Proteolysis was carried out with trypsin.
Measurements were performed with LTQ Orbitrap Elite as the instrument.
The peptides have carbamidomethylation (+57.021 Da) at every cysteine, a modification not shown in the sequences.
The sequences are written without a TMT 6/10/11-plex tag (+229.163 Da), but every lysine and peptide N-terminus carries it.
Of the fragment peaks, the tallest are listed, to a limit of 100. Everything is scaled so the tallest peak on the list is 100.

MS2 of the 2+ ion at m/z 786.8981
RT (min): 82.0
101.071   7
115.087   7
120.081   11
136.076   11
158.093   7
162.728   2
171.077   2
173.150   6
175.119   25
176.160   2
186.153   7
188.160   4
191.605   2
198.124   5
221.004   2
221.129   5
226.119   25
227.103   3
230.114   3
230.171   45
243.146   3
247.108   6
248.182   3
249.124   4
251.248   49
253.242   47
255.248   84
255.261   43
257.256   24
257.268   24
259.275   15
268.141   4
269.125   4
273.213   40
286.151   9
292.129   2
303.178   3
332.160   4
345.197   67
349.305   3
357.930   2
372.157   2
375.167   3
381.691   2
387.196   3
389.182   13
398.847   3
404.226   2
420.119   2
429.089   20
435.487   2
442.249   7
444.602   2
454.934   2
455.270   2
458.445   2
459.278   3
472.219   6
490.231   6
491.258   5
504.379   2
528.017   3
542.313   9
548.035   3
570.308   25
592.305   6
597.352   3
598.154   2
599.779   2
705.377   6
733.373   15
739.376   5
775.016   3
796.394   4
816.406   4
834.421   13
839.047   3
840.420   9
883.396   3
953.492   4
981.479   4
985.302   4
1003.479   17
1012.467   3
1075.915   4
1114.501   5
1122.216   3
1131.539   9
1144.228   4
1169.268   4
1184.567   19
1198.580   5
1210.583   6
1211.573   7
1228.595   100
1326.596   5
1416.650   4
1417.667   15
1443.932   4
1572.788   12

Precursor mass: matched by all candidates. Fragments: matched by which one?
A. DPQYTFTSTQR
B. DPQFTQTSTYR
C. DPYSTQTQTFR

A, i.e. DPQYTFTSTQR. Match counts for b and y ions: 16 for A, 7 for B and 5 for C.

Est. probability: 99%
Interpreted peaks:
101.07  immonium Q
120.08  immonium F
136.08  immonium Y
158.09  y1-NH3
175.12  y1
230.17  cleaved tag
286.15  y2-NH3
303.18  y2
345.20  b1
387.20  y3-NH3
389.18  PQY internal
404.23  y3
442.25  b2
490.23  PQYT internal
491.26  y4
542.31  a3
570.31  b3
592.31  y5
705.38  a4
733.37  b4
739.38  y6
816.41  b5-H2O
834.42  b5
840.42  y7
953.49  a6
981.48  b6
1003.48  y8
1131.54  y9
1210.58  y10-H2O
1211.57  y10-NH3
1228.60  y10
1572.79  precursor